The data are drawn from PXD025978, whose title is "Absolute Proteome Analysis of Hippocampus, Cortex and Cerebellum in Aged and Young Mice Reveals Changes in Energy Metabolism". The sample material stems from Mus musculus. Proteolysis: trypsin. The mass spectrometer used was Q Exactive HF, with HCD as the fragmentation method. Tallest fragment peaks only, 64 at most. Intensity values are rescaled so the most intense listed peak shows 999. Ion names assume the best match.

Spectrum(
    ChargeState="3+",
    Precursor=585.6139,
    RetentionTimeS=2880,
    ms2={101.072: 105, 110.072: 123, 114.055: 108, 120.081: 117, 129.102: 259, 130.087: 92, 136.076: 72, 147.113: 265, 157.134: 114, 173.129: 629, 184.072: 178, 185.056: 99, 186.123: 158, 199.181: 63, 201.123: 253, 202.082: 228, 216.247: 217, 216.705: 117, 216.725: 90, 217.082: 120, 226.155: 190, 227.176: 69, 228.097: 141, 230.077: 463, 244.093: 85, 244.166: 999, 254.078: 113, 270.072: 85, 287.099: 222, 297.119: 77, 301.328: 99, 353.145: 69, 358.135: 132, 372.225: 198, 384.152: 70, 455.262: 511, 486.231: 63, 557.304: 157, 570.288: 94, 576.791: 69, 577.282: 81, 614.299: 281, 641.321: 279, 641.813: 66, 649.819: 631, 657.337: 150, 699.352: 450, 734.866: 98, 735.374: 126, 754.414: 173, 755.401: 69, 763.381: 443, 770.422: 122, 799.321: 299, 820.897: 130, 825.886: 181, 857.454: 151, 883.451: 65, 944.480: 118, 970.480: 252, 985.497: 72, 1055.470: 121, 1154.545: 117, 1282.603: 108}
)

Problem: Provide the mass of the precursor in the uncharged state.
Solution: Result 1753.820 Da; calc: (m/z − 1.00728) × 3.

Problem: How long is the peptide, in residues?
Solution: 16 residues in total.

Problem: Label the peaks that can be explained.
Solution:
147.113 y1+ +K
244.166 y2+ +P
372.225 y3+ +Q
614.299 y10++
649.819 y11++ +A
699.352 y12++ +V
734.866 y13++ +A
763.381 y14++ +G
820.897 y15++ +D
230.077 b2+ +ND
287.099 b3+ +G
358.135 b4+ +A
129.102 y1-H2O+
130.087 y1-NH3+
226.155 y2-H2O+
576.791 y9-H2O++
577.282 y9-NH3++
270.072 b3-NH3+
202.082 a2+
244.093 int(DGA)
101.072 immonium Q
120.081 immonium F
136.076 immonium Y
735.374 y13++ iso1

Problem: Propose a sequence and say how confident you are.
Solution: NDGAVAGTRYFQCQPK (confident)

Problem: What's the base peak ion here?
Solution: m/z 244.166, ion y2+, the last 2 residues (PK), charge 1+.